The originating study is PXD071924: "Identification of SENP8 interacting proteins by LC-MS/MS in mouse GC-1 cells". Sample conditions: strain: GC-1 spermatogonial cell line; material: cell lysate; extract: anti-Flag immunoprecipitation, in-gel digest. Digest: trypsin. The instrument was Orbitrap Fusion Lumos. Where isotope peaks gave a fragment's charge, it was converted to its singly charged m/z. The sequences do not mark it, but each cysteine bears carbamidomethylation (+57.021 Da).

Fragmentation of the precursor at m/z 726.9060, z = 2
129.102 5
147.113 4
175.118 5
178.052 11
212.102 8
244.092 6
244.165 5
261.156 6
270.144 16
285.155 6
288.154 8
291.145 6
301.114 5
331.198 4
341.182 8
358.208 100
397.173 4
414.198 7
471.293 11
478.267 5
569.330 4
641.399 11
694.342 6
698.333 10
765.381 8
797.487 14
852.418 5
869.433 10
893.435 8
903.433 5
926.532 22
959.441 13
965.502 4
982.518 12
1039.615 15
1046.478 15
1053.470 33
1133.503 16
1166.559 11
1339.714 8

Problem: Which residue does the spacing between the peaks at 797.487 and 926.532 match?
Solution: It works out to 129.045, which fits glutamate (E) (residue mass 129.043).

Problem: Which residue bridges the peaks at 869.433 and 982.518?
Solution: The residue mass of leucine or isoleucine (L/I) is 113.084, which matches the gap of 113.085.

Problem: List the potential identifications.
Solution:
1. IGNELEK(fo)GLIPNK	90%

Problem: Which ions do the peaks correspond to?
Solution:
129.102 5 y1-H2O
147.113 4 y1
175.118 5 ?
178.052 11 ?
212.102 8 internal PN
244.092 6 internal NE
244.165 5 ?
261.156 6 y2
270.144 16 ?
285.155 6 b3
288.154 8 ?
291.145 6 ?
301.114 5 internal GNE
331.198 4 ?
341.182 8 y3-NH3
358.208 100 y3
397.173 4 b4-NH3
414.198 7 b4
471.293 11 y4
478.267 5 ?
569.330 4 ?
641.399 11 y6
694.342 6 ?
698.333 10 ?
765.381 8 ?
797.487 14 y7
852.418 5 b8-NH3
869.433 10 b8
893.435 8 ?
903.433 5 ?
926.532 22 y8
959.441 13 ?
965.502 4 b9-NH3
982.518 12 b9
1039.615 15 y9
1046.478 15 ?
1053.470 33 ?
1133.503 16 ?
1166.559 11 ?
1339.714 8 y12

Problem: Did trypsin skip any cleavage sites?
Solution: None.